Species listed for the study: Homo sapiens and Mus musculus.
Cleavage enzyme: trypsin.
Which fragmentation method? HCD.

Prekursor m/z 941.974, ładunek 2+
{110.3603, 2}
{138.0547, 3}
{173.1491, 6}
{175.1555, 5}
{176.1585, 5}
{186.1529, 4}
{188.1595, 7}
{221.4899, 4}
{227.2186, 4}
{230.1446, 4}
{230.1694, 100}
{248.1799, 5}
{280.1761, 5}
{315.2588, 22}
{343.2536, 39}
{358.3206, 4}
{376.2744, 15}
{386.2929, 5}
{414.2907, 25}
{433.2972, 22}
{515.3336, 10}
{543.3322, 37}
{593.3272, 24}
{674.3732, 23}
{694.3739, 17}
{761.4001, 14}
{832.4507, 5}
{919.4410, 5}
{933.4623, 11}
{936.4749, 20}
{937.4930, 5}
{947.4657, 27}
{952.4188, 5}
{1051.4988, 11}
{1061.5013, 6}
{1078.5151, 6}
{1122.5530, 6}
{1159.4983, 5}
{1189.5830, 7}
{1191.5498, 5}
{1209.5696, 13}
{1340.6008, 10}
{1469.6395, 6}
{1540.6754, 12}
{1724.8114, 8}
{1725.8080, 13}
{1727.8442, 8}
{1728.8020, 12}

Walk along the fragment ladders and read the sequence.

The precursor at m/z 941.974 with charge 2+ has a neutral mass of 1881.933 Da.

y ladder as read from the C-terminus, with water plus a proton (19.018) as the base:
y1 376.2744: +357.2566 = K(+229.16)
y2 433.2972: +57.0228 = G
y3 593.3272: +160.0300 = C(+57.02)
y4 694.3739: +101.0467 = T
y6 936.4749: +242.1010 = a gap, perhaps N + Q
y7 1051.4988: +115.0239 = D
y8 1122.5530: +71.0542 = A
y9 1209.5696: +87.0166 = S
y10 1340.6008: +131.0312 = M
y11 1469.6395: +129.0387 = E
y12 1540.6754: +71.0359 = A
Beyond the last y ion, up to the whole peptide (MH+): 342.27 = L/I with the terminal +229.16

The b ladder begins at 1.007 (a proton) and is read from the N-terminus:
b1 343.2536: +342.2463 = L/I with the terminal +229.16
b2 414.2907: +71.0371 = A
b3 543.3322: +129.0415 = E
b4 674.3732: +131.0410 = M
b5 761.4001: +87.0269 = S
b6 832.4507: +71.0506 = A
b7 947.4657: +115.0150 = D
b8 1061.5013: +114.0356 = N

The complement of y 694.3739 lies 128.07 from b 1061.5013: Q

The match is [+229.1629]-LAEMSADNQTC[+57.0215]GK[+229.1629] (calculated mass 1881.933 Da). Telling L from I takes more than these masses.

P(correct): 99%
What each peak is: y1 (376.2744); y2 (433.2972); y3 (593.3272); y4 (694.3739); y6 (936.4749); y7 (1051.4988); y8 (1122.5530); y9 (1209.5696); y10 (1340.6008); y11 (1469.6395); y12 (1540.6754); b1 (343.2536); b2 (414.2907); b3 (543.3322); b4 (674.3732); b5 (761.4001); b6 (832.4507); b7 (947.4657); b8 (1061.5013); b9 (1189.5830); y6-NH3 (919.4410); y9-H2O (1191.5498); a1 (315.2588); a2 (386.2929); a3 (515.3336); parent-NH3^2+ (933.4623); cleaved tag (230.1694)